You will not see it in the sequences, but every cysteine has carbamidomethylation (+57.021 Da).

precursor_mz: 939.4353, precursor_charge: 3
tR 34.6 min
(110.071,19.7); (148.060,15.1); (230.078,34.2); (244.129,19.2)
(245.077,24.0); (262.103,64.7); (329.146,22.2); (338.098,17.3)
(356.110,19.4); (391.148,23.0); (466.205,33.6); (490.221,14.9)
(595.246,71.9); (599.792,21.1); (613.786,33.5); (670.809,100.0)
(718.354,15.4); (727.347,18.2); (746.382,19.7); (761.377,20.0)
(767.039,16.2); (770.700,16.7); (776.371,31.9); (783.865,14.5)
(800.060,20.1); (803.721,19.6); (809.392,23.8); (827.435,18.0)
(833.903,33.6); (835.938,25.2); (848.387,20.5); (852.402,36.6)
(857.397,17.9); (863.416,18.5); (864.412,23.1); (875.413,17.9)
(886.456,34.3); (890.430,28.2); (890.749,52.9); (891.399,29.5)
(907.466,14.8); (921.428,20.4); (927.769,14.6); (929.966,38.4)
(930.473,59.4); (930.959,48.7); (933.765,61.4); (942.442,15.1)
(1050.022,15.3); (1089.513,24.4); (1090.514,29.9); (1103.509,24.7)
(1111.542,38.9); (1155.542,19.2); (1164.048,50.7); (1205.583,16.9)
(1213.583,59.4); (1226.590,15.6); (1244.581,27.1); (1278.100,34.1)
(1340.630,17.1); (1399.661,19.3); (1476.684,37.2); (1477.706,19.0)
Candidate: NDVHEPHLFHNPEEKENLFVENE [confident, 99%]
Modified residues: none
Theoretical neutral mass: 2815.2838 Da
Precursor error: +0.1 ppm
Intensity explained: 52%
Observed mass: 2815.284 Da
Order taken from the database: N1-D2, P6-L8, P12-E13, K15-E16, N17-L18
Peak identities: 110.071 imm H; 148.060 y1; 230.078 b2; 245.077 y2-NH3; 262.103 y2; 329.146 b3; 391.148 y3; 466.205 b4; 490.221 y4; 595.246 b5; 613.786 b10++; 670.809 b11++; 783.865 b13++; 848.387 b14++; 864.412 y7; 933.765 prec-NH3+++; 942.442 b8; 1089.513 b9; 1090.514 b18++; 1111.542 y18++; 1155.542 b19-NH3++; 1164.048 b19++; 1213.583 b20++; 1226.590 b10; 1244.581 y20++; 1278.100 b21++; 1340.630 b11; 1476.684 y12

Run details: Experimental condition: run type: standard. Fragmentation | HCD. Origin: chemical peptide synthesis.